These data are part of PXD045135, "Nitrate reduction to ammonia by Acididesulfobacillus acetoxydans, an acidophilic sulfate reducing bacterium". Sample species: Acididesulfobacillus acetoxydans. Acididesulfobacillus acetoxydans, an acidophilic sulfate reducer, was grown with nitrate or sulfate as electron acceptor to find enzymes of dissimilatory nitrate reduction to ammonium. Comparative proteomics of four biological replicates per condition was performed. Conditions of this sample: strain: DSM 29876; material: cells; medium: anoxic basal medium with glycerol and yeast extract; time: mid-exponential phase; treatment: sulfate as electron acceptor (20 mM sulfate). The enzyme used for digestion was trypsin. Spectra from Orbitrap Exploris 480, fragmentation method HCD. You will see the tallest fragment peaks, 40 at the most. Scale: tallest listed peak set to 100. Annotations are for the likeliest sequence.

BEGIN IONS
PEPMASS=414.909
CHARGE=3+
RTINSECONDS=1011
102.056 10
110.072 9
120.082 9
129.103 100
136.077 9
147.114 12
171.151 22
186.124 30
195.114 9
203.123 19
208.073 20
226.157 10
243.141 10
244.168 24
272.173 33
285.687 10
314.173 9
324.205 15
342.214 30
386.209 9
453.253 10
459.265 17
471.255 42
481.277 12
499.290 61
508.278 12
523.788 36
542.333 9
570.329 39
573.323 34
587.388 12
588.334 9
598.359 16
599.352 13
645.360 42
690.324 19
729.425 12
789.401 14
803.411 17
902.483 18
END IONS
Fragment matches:
588.334	y6
645.360	y7
186.124	b2
499.290	b5
598.359	b6
570.329	y6-H2O
481.277	b5-H2O
314.173	IEA internal
342.214	VGGK internal
102.056	imm. E
Likeliest peptide: GKIEAVGGKVEVG 0.90
Modifications: none
Molecular formula: C54H95N15O18
Matched intensity: 31%
Bond coverage: 4 of 12
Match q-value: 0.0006
From protein: Large ribosomal subunit protein uL15 (rplO, A0A8S0X3J8)
Position in protein: 135-147
Observed mass: 1241.705 Da